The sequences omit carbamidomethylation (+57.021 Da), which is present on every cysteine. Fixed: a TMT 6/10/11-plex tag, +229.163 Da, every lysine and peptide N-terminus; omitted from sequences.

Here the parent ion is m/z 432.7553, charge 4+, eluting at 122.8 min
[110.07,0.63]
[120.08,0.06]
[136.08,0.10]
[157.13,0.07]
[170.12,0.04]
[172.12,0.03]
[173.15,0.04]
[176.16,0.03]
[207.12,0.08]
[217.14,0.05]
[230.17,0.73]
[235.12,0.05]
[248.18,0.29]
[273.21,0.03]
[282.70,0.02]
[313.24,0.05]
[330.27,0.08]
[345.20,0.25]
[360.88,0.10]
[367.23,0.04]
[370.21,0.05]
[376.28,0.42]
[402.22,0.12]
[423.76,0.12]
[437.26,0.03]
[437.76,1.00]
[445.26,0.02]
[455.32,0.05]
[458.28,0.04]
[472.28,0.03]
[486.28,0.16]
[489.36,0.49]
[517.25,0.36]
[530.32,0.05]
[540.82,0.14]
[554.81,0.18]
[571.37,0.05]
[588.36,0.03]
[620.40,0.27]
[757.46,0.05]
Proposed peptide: N[+0.9840]GDKPHMLK (prob. 99%)
Calculated mass: 1727.0009 Da
Precursor error: -5.1 ppm
Share of listed intensity explained: 77%
Backbone bonds with an ion: 8 of 8
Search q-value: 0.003
Organism: Saccharomyces cerevisiae
Assigned peaks: imm. H = 110.07, internal PH-CO = 207.12, cleaved tag = 230.17, internal PH = 235.12, b1 = 345.20, b6(3+) = 370.21, y1 = 376.28, b2 = 402.22, b4(2+) = 437.76, internal KP = 455.32, b5(2+) = 486.28, y2 = 489.36, b3 = 517.25, internal GDK = 530.32, b6(2+) = 554.81, y3 = 620.40, y4 = 757.46

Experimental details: Species of origin: Saccharomyces cerevisiae. Sample conditions: strain: BY4743 (diploid); material: isolated nuclei. For digestion, trypsin was used. Tandem mass spectra were obtained on Q Exactive.